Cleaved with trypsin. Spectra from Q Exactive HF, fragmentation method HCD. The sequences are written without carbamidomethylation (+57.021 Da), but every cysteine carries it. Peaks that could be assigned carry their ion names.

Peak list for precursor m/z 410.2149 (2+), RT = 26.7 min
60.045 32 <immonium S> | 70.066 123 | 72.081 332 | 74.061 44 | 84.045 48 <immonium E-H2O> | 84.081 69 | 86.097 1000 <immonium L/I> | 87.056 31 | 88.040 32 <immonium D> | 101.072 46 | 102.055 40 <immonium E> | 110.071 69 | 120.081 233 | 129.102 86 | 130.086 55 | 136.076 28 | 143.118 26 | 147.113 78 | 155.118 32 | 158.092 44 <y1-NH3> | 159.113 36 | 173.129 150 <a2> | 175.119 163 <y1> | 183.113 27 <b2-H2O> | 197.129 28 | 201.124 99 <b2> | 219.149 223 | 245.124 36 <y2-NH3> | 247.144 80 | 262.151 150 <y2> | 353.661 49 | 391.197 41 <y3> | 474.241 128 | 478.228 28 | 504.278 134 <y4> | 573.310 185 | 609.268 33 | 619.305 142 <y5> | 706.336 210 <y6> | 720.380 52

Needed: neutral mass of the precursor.
M = (m/z − 1.00728) × 2 = 818.415 Da.

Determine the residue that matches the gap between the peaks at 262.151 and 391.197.
Observed difference: 129.046. Matching residue: glutamate (E). Residue mass: 129.043.

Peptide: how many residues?
Peptide length = 7 residues.

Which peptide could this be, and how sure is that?
1. LSDLESR 0.98

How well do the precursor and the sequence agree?
The m/z calculates to 410.2140, so the error is +2.3 ppm.

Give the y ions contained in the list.
y1, y2, y3, y4, y5 and y6.

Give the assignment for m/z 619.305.
Identity of m/z 619.305: y5 - the last 5 residues (DLESR), charge 1+.

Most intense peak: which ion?
The m/z 86.097 peak is immonium L/I, meaning the immonium ion of leucine or isoleucine.